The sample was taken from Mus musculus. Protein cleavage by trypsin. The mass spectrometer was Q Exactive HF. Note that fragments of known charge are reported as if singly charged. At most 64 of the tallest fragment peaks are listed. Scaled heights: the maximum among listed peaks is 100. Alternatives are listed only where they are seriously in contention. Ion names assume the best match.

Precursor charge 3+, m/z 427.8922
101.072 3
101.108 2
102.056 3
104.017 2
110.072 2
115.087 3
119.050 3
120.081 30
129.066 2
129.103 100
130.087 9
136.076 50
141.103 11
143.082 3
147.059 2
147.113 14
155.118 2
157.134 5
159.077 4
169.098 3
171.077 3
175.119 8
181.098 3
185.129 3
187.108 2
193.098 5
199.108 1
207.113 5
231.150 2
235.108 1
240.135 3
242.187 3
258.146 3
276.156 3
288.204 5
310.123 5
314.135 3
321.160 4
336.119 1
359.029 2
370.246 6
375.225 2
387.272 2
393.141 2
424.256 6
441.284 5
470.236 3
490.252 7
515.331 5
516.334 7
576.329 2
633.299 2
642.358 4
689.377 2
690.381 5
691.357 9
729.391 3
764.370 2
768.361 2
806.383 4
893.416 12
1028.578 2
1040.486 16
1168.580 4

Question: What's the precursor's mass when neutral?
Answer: Mass (neutral) 1280.655 Da, computed as (m/z − 1.00728) × 3.

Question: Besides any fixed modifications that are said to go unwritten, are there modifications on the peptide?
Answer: Yes, this peptide carries propionamide on C9.

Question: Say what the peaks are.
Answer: 147.113 y1 +K, 321.160 y2 +C[Propionamide], 576.329 y4 +RV, 691.357 y5 +D, 806.383 y6 +D, 893.416 y7 +S, 1040.486 y8 +F, 1168.580 y9 +K, 242.187 b2 +IK, 129.103 y1-H2O, 130.087 y1-NH3, 101.108 K immonium, 120.081 F immonium

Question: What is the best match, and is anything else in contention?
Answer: IKFSDDRVC[Propionamide]K
ID confidence: 0.90

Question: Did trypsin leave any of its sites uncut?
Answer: 2 in total, after K2 and R7.

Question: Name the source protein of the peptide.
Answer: Putative RNA-binding protein Luc7-like 2 (Luc7l2, Q7TNC4), residues 28 to 37.